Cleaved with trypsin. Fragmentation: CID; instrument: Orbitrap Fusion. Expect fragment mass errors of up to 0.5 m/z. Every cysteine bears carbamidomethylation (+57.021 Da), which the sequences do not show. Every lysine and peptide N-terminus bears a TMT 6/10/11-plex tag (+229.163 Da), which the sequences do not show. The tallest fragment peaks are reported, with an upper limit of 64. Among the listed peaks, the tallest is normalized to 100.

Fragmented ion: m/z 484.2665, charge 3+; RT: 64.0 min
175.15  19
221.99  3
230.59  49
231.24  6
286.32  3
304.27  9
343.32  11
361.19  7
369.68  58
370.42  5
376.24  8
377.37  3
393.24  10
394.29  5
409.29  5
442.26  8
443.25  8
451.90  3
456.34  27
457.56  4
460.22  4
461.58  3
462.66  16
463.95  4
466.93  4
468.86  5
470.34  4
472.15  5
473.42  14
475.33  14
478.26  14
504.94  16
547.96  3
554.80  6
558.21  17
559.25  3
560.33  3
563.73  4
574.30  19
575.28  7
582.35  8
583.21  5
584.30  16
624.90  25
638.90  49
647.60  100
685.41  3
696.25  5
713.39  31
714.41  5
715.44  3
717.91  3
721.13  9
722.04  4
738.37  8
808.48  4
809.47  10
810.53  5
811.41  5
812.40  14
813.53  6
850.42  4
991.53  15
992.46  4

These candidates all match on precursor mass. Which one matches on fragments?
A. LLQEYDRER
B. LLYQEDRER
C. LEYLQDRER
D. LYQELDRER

A = LLQEYDRER. The matched b and y ions number 15 for A, 11 for B, 11 for C and 12 for D.

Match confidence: firm, 99%
Annotated peaks: 175.15 is y1; 304.27 is y2; 460.22 is y3; 230.59 is y3^2; 738.37 is y5; 369.68 is y5^2; 554.80 is y8^2; 343.32 is b1; 456.34 is b2; 584.30 is b3; 713.39 is b4; 991.53 is b6; 574.30 is b7^2; 638.90 is b8^2; 442.26 is y3-18; 558.21 is y4-17; 478.26 is precursor-18^3; 559.25 is y4-17 isotope; 714.41 is b4 isotope; 992.46 is b6 isotope